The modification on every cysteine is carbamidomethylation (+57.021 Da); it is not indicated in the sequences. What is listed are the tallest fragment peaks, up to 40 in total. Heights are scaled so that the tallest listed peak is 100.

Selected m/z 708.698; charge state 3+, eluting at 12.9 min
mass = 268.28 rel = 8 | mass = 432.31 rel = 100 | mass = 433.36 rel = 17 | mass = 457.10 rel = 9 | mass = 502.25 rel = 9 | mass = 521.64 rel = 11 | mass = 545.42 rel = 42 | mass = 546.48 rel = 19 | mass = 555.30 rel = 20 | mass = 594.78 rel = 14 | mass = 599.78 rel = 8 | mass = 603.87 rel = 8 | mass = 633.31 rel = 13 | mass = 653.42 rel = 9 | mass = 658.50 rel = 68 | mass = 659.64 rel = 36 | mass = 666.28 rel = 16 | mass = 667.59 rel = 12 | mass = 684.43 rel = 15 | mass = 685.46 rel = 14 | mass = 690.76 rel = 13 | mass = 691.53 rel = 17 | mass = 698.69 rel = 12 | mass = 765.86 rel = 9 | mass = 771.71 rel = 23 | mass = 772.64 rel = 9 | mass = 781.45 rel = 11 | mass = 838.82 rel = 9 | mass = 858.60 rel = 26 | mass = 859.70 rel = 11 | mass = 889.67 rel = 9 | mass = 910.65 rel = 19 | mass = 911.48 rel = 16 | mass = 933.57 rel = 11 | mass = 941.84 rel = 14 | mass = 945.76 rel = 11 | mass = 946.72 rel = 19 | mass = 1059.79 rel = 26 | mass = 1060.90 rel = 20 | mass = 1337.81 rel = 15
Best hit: QNSQNENLHNSSLLLPTSK
Estimated confidence: 90%
Mods: none
Matched intensity: 65%
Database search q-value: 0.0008
Measured neutral mass: 2123.072 Da
Ion assignments: y4 = 432.31; y4 isotope = 433.36; y5 = 545.42; y5 isotope = 546.48; b5-NH3 = 555.30; y6 = 658.50; y6 isotope = 659.64; y18^3+ = 666.28; b6-NH3 = 684.43; y7 = 771.71; y7 isotope = 772.64; b14-H2O^2+ = 781.45; y8 = 858.60; y8 isotope = 859.70; y17^2+ = 941.84; y9 or b17^2+ = 945.76; y10 = 1059.79; y10 isotope = 1060.90

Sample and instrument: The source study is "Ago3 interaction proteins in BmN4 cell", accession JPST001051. The sample comes from Bombyx mori. Proteins were cut into peptides with trypsin. Mass spectrometer LTQ Orbitrap Velos, fragmentation CID. Low-resolution MS/MS; allow 0.5 m/z on fragment masses.